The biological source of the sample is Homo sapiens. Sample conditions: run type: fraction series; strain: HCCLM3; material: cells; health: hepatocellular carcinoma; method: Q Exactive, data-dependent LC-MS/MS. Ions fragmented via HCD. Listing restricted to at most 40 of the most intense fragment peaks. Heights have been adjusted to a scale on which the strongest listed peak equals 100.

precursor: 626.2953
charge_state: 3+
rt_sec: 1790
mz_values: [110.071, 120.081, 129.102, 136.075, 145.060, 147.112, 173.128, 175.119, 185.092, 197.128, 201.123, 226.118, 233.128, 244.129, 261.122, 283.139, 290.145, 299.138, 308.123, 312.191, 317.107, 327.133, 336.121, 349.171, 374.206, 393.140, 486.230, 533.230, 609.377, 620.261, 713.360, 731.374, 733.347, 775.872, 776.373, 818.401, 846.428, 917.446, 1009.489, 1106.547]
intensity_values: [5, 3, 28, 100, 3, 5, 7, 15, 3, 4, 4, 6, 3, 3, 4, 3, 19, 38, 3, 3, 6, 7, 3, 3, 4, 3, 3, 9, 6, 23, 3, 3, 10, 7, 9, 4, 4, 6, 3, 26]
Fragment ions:
175.119  y1
290.145  y2
533.230  y5
620.261  y6
733.347  y7
846.428  y8
1009.489  y9
1106.547  y10
775.872  y15++
327.133  b2
299.138  a2
145.060  int(SG)
173.128  int(IS-CO)
201.123  int(IS)
233.128  int(PY-CO)
244.129  int(DK)
261.122  int(PY)
308.123  int(YSG)
317.107  int(SGGD)
374.206  int(PYL)
136.075  imm(Y)
776.373  y15++ isotope
Peptide call: YYSGGDKPYLISGADDR [near certain, 99%]
Molecular formula: C83H121N21O29; Precursor error: +0.1 ppm; Protein's organism: Homo sapiens; Measured neutral mass: 1875.864 Da